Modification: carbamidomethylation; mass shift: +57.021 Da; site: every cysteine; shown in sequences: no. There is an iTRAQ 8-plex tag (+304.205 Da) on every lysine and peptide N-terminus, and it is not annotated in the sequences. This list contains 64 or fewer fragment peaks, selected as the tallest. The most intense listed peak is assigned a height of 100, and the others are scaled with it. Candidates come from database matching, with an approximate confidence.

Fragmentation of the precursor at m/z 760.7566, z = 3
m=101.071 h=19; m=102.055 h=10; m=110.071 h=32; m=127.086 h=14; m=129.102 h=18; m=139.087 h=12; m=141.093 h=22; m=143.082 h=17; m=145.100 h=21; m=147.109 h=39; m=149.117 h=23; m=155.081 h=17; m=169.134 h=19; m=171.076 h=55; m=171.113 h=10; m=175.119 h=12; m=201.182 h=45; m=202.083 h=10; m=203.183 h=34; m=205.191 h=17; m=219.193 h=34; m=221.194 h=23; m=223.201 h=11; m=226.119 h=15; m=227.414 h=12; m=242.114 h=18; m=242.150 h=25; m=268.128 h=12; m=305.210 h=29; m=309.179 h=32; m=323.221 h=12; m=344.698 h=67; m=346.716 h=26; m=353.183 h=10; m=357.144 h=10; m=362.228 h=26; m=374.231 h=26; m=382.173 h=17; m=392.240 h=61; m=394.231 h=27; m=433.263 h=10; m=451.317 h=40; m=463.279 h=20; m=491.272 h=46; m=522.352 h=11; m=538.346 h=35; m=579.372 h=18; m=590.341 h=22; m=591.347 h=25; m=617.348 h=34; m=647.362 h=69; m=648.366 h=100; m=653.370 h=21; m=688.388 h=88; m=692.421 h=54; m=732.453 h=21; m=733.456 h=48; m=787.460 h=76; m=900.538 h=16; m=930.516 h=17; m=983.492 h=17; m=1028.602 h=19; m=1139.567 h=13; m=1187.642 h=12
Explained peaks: 101.071: Imm-Q; 102.055: Imm-E; 305.210: intact tag; 392.240: b1+; 451.317: y1+; 538.346: y2+; 617.348: b3+; 653.370: y3+; 688.388: b4+; 787.460: b5+; 900.538: b6+; 983.492: y6+; 1028.602: b7+; 1139.567: y8+
First choice: SPQAVLQLGVSNEDSK
Est. probability: 99%
Other contenders: none in contention
Modified residues: only the fixed ones | Mass error: -4.5 ppm | Explained intensity: 27% | Backbone bonds with an ion: 11 of 15 | Observed mass: 2279.248 Da | Order taken from the database: P2-Q3, G9-V10, S11-E13

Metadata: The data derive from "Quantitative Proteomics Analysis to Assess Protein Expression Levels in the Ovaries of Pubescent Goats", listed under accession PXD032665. Origin (species): Capra hircus. Experimental condition: strain: Anhui white goat; material: ovary; itraq mix: prepubertal and pubertal ovaries. The peptides come from proteins digested with trypsin. MS instrument: Q Exactive HF.